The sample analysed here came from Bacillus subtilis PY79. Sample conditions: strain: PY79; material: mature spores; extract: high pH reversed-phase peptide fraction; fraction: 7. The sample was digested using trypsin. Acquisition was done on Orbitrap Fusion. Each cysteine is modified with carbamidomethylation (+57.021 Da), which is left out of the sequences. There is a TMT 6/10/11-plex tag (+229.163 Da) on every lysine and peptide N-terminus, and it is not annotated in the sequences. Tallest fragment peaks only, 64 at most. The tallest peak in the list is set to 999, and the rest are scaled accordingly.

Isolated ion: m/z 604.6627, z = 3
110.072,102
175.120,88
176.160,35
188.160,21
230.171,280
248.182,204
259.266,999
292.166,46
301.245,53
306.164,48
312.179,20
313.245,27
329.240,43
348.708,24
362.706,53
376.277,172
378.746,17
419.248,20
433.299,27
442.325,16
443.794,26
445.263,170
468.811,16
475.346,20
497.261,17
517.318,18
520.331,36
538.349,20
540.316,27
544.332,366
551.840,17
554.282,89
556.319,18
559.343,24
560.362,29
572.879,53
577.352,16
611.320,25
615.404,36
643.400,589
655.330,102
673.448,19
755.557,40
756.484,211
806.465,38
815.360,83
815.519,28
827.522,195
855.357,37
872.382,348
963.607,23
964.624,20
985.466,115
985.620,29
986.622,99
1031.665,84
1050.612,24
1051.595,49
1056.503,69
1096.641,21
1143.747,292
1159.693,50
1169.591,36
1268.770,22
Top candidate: SQVVIAIGCTGGQHR
Probability: 99%
Modifications: only the fixed ones
Chemical formula: C73[13C]4H131N24[15N]O23S
Theoretical neutral mass: 1810.9675 Da
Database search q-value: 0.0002
From protein: Nucleotide-binding protein YvcJ (yvcJ, O06973)
Species: Bacillus subtilis
Measured neutral mass: 1810.966 Da
Residues whose order the peaks leave open: S1-Q2, G12-Q13
Peaks accounted for:
110.072,102 "H immonium"
175.120,88 "y1"
176.160,35 "n/a"
188.160,21 "n/a"
230.171,280 "tag ion"
248.182,204 "n/a"
259.266,999 "n/a"
292.166,46 "n/a"
301.245,53 "n/a"
306.164,48 "n/a"
312.179,20 "y2"
313.245,27 "n/a"
329.240,43 "n/a"
348.708,24 "n/a"
362.706,53 "n/a"
376.277,172 "n/a"
378.746,17 "n/a"
419.248,20 "n/a"
433.299,27 "n/a"
442.325,16 "n/a"
443.794,26 "n/a"
445.263,170 "b2"
468.811,16 "n/a"
475.346,20 "n/a"
497.261,17 "y4"
517.318,18 "n/a"
520.331,36 "n/a"
538.349,20 "n/a"
540.316,27 "n/a"
544.332,366 "b3"
551.840,17 "n/a"
554.282,89 "y5"
556.319,18 "n/a"
559.343,24 "n/a"
560.362,29 "n/a"
572.879,53 "n/a"
577.352,16 "n/a"
611.320,25 "n/a"
615.404,36 "a4"
643.400,589 "b4"
655.330,102 "y6"
673.448,19 "n/a"
755.557,40 "n/a"
756.484,211 "b5"
806.465,38 "n/a"
815.360,83 "y7"
815.519,28 "n/a"
827.522,195 "b6"
855.357,37 "y8-NH3"
872.382,348 "y8"
963.607,23 "n/a"
964.624,20 "n/a"
985.466,115 "y9"
985.620,29 "n/a"
986.622,99 "n/a"
1031.665,84 "n/a"
1050.612,24 "n/a"
1051.595,49 "n/a"
1056.503,69 "y10"
1096.641,21 "n/a"
1143.747,292 "n/a"
1159.693,50 "n/a"
1169.591,36 "y11"
1268.770,22 "n/a"